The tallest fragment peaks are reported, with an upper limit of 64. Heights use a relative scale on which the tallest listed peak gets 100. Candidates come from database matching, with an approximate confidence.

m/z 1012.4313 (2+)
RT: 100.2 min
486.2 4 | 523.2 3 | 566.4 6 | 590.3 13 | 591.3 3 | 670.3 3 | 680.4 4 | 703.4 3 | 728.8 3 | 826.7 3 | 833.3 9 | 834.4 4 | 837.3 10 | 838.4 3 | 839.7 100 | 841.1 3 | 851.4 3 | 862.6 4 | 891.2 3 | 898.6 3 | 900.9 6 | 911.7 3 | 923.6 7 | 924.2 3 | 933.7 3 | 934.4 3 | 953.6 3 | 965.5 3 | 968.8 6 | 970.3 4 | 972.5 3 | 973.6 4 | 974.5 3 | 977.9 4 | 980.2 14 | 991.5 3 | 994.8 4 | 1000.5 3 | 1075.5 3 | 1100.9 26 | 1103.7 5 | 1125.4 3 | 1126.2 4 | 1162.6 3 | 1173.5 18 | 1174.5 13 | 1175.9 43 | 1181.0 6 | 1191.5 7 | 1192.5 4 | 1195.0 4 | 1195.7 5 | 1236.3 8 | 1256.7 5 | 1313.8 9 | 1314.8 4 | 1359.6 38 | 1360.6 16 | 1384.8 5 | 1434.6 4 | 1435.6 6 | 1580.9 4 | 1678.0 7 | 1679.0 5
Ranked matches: {"[+43.0058]-DVDIDSYPDEELPC[+57.0215]SAR": "speculative"}
Precursor neutral mass: 2022.848 Da
Annotation:
486.2 4 (b4) | 523.2 3 (?) | 566.4 6 (?) | 590.3 13 (y5) | 591.3 3 (y5 13C) | 670.3 3 (b6-H2O) | 680.4 4 (?) | 703.4 3 (y6) | 728.8 3 (?) | 826.7 3 (?) | 833.3 9 (b7-H2O) | 834.4 4 (b7-H2O 13C) | 837.3 10 (?) | 838.4 3 (?) | 839.7 100 (?) | 841.1 3 (?) | 851.4 3 (b7) | 862.6 4 (?) | 891.2 3 (?) | 898.6 3 (?) | 900.9 6 (?) | 911.7 3 (?) | 923.6 7 (?) | 924.2 3 (?) | 933.7 3 (?) | 934.4 3 (?) | 953.6 3 (?) | 965.5 3 (?) | 968.8 6 (?) | 970.3 4 (?) | 972.5 3 (?) | 973.6 4 (?) | 974.5 3 (?) | 977.9 4 (?) | 980.2 14 (?) | 991.5 3 (?) | 994.8 4 (?) | 1000.5 3 (?) | 1075.5 3 (?) | 1100.9 26 (?) | 1103.7 5 (?) | 1125.4 3 (?) | 1126.2 4 (?) | 1162.6 3 (?) | 1173.5 18 (y10) | 1174.5 13 (?) | 1175.9 43 (?) | 1181.0 6 (?) | 1191.5 7 (?) | 1192.5 4 (?) | 1195.0 4 (?) | 1195.7 5 (?) | 1236.3 8 (?) | 1256.7 5 (?) | 1313.8 9 (?) | 1314.8 4 (?) | 1359.6 38 (?) | 1360.6 16 (?) | 1384.8 5 (?) | 1434.6 4 (b12) | 1435.6 6 (?) | 1580.9 4 (?) | 1678.0 7 (?) | 1679.0 5 (?)

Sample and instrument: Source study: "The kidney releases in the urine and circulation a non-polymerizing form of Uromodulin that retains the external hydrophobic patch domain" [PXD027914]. This sample is of Homo sapiens origin. Recorded for this sample: method: Orbitrap Fusion Lumos, trypsin digest, CID. Enzymatic digestion was performed using trypsin. The experiment used CID for fragmentation. Expect fragment mass errors of up to 0.5 m/z.